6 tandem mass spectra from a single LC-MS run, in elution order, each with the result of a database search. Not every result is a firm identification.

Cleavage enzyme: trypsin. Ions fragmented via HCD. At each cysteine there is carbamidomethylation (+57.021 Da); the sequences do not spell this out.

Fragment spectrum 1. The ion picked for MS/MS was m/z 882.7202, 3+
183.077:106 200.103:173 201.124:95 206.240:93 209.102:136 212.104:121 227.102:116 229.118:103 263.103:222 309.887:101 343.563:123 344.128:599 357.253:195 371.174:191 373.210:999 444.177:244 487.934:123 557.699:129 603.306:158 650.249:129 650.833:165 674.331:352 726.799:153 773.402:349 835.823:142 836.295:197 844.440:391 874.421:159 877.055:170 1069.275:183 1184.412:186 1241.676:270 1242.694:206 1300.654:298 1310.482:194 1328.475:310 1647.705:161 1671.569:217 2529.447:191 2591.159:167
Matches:
#1 QAGGGCGCSHASAGSPMDIAVATEPEK selected as M+1 | 0.90
Mods: only the fixed ones | Bond coverage: 8 of 26 | Measured neutral mass: 2645.139 Da (M+1 peak) | Stretches of unproven order: Q1-A2, C6-S15, P16-I19, T23-E24, P25-K27
Fragment ions: 183.08 [b2-NH3], 200.10 [b2], 201.12 [int DI-CO], 209.10 [int HA], 227.10 [int EP], 229.12 [int DI], 344.13 [int PMD], 371.17 [b5], 373.21 [y3], 603.31 [y5], 650.83 [y12 2+], 674.33 [y6], 773.40 [y7], 835.82 [b18-H2O 2+], 836.30 [b18-NH3 2+], 844.44 [y8], 1184.41 [b13-NH3], 1300.65 [y12], 1328.48 [b15-NH3], 1671.57 [b18-NH3]

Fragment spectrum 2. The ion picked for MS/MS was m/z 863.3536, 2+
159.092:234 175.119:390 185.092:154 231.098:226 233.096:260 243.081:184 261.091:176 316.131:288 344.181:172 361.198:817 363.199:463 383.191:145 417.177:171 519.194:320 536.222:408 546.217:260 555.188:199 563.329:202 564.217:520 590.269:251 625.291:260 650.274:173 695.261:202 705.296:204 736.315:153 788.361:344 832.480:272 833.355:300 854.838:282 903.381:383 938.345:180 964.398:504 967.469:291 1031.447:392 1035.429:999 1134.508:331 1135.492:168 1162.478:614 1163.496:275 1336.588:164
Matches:
#1 TN[-17.0265]GNGHMQDYFDSTR | 0.40
#2 TNGN[-17.0265]GHMQDYFDSTR | 0.30
Localization is not certain.
Measured neutral mass: 1724.693 Da
Fragment ions, taking the likeliest candidate: 175.12 [y1], 363.20 [y3], 536.22 [a6], 564.22 [b6], 625.29 [y5], 650.27 [y10 2+], 695.26 [b7], 788.36 [y6], 854.84 [precursor-NH3 2+], 903.38 [y7], 938.35 [b9], 1031.45 [y8], 1162.48 [y9]

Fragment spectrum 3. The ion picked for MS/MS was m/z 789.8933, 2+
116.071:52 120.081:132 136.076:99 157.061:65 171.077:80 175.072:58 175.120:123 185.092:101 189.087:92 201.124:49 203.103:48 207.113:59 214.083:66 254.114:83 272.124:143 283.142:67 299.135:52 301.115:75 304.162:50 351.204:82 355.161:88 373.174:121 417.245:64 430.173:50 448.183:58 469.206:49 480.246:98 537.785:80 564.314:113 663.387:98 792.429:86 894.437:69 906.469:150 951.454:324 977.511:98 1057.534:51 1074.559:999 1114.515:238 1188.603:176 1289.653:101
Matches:
#1 STTTNPANEVFIER | 0.99
Mods: none | Mass error: +2.2 ppm | Bond coverage: 12 of 13 | Measured neutral mass: 1577.772 Da | Specificity: one end was not made by the enzyme | Stretches of unproven order: S1-T2
Fragment ions: 120.08 [immonium F], 171.08 [b2-H2O], 175.12 [y1], 185.09 [int TT-H2O], 189.09 [b2], 203.10 [int TT], 272.12 [b3-H2O], 283.14 [int NPA], 304.16 [y2], 373.17 [b4-H2O], 417.25 [y3], 480.25 [y8-H2O 2+], 537.79 [y9 2+], 564.31 [y4], 663.39 [y5], 792.43 [y6], 906.47 [y7], 977.51 [y8], 1057.53 [y9-NH3], 1074.56 [y9], 1188.60 [y10], 1289.65 [y11]

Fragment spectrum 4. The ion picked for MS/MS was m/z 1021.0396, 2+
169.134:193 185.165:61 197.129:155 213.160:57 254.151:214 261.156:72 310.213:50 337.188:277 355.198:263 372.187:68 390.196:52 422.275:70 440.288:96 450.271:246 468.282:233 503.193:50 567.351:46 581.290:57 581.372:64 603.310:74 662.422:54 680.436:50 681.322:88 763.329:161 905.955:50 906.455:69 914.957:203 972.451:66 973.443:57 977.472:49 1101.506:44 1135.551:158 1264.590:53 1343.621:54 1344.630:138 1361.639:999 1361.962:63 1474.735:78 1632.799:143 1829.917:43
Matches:
#1 IVPVGTLPEGTTICNVENK | 0.99
Mods: only the fixed ones | Mass error: +4.2 ppm | Bond coverage: 11 of 18 | Measured neutral mass: 2040.065 Da | Specificity: one end was not made by the enzyme | Stretches of unproven order: I1-V2, G5-T6, G10-T11, T12-C14, N15-V16, N18-K19
Fragment ions: 169.13 [int VP-CO], 185.17 [a2], 197.13 [int VP], 213.16 [b2], 254.15 [int PVG], 261.16 [y2], 310.21 [b3], 355.20 [int PVGT], 372.19 [y3-H2O], 390.20 [y3], 468.28 [int PVGTL], 503.19 [int CNVE], 567.35 [b6], 603.31 [y5], 662.42 [b7-H2O], 680.44 [b7], 681.32 [y12 2+], 905.96 [y17-H2O 2+], 906.46 [y17-NH3 2+], 914.96 [y17 2+], 977.47 [y8], 1135.55 [y10], 1264.59 [y11], 1343.62 [y12-H2O], 1344.63 [y12-NH3], 1361.64 [y12], 1474.74 [y13], 1632.80 [y15]

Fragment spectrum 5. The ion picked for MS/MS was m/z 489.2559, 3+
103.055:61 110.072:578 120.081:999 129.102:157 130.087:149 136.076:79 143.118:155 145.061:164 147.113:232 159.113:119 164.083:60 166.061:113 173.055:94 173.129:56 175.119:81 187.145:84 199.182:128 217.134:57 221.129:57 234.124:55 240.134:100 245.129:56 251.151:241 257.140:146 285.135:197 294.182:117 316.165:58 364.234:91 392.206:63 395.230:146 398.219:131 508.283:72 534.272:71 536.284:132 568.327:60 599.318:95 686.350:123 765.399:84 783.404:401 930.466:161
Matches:
#1 N[+0.9840]GLIHFPSGFTFK | 0.95
Mods: deamidation on N1 | Mass error: +3.9 ppm | Bond coverage: 9 of 12 | Measured neutral mass: 1464.746 Da | Stretches of unproven order: N1-G2, G9-F10
Fragment ions: 110.07 [immonium H], 120.08 [immonium F], 129.10 [y1-H2O], 130.09 [y1-NH3], 145.06 [a2], 147.11 [y1], 173.06 [b2], 217.13 [int FP-CO], 245.13 [int FP], 251.15 [int IH], 257.14 [int HF-CO], 285.14 [int HF], 294.18 [y2], 364.23 [int LIH], 392.21 [y7 2+], 395.23 [y3], 398.22 [int IHF], 534.27 [y9 2+], 536.28 [b5], 599.32 [y5], 686.35 [y6], 765.40 [y7-H2O], 783.40 [y7], 930.47 [y8]

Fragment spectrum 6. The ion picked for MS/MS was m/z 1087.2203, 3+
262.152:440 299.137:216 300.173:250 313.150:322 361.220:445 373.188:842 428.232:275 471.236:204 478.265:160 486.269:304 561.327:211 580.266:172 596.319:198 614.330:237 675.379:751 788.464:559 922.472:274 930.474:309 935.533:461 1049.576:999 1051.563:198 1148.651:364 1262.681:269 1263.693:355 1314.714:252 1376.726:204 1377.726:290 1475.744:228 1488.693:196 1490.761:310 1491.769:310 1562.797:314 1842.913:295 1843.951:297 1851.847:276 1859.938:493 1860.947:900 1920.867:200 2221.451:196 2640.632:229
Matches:
#1 SVWIQVTSPTNWPSNANNNVNFINSIVSR selected as M+1 | 0.98
Mods: none | Bond coverage: 14 of 28 | Measured neutral mass: 3258.639 Da (M+1 peak) | Stretches of unproven order: S1-W3, V6-W12, P13-A16, N24-I26, S28-R29
Fragment ions: 262.15 [y2], 299.14 [int PSN], 300.17 [int WI], 313.15 [int PTN], 361.22 [y3], 373.19 [b3], 428.23 [int WIQ], 486.27 [b4], 596.32 [b5-H2O], 614.33 [b5], 675.38 [y6], 788.46 [y7], 930.47 [y17 2+], 935.53 [y8], 1049.58 [y9], 1148.65 [y10], 1262.68 [y11], 1263.69 [y11 M+1], 1376.73 [y12], 1377.73 [y12 M+1], 1490.76 [y13], 1491.77 [y13 M+1], 1842.91 [y17-NH3], 1859.94 [y17], 1860.95 [y17 M+1]